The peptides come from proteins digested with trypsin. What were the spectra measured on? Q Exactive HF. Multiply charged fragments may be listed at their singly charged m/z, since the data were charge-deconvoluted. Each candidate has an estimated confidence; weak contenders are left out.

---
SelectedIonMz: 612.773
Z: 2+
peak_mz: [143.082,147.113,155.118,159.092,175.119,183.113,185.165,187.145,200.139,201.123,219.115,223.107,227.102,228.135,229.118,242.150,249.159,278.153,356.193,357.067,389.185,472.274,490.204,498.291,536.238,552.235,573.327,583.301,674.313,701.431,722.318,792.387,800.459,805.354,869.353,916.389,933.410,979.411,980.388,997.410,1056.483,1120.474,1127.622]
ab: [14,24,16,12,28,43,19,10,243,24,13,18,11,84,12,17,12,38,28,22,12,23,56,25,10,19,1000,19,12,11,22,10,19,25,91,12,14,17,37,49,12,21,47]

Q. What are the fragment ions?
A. y(1) (147.113), y(2) (278.153), y(4) (536.238), y(5) (722.318), y(6) (869.353), y(7) (997.410), b(2) (228.135), b(3) (356.193), y(3)-H2O (389.185), y(6)-CH4SO (805.354), y(7)-CH4SO (933.410), y(7)-NH3 (980.388), y(7)-H2O++ (490.204), a(2) (200.139), immonium W (159.092)

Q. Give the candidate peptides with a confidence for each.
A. NLQM[Oxidation]WEEMK (0.99)

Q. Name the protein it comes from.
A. Bifunctional glutamate/proline--tRNA ligase (Eprs1, Q8CGC7), residues 319 to 327.

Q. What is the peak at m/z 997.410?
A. Assignment for m/z 997.410: y(7), i.e. the last 7 residues (QMWEEMK), charge 1+.

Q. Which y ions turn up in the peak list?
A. y1, y2, y4, y5, y6 and y7.

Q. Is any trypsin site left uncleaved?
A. None.